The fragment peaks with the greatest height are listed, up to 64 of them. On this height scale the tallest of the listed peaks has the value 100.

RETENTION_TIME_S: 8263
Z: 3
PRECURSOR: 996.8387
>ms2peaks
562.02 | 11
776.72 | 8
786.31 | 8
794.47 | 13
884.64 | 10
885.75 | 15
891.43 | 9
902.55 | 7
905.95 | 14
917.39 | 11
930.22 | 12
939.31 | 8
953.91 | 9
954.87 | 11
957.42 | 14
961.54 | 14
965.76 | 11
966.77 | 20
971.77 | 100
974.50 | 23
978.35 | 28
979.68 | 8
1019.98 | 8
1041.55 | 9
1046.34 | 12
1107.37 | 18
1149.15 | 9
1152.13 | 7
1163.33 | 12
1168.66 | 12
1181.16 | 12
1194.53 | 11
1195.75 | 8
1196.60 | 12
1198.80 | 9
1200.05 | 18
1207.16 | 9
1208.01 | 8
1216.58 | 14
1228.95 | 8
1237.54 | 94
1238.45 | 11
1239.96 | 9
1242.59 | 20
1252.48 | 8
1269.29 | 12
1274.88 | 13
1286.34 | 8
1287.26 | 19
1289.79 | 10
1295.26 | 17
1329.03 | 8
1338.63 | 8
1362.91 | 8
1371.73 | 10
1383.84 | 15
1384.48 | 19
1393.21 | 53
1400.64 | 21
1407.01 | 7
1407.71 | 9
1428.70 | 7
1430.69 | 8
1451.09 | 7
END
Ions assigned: y7 794.47, y20++ 1107.37, y22++ +NF 1237.54, y23++ +V 1287.26, b9 1196.60, b18++ 1041.55, b24++ 1393.21, y25-H2O++ 1407.01, b24-H2O++ 1384.48
Assignment: (carb)-DQEVNFQEYVTFLGALALIYNEALKG [about even, 40%]
Observed mass: 2987.494 Da

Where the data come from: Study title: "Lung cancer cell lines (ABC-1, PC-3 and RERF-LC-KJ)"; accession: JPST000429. This sample is of Homo sapiens origin. Experimental condition: strain: PC-3; material: cells; health: lung adenocarcinoma. Proteolytic enzyme: trypsin. The instrument was LTQ Orbitrap, and the fragmentation method was CID. The fragment scans are low resolution (about ±0.5 m/z).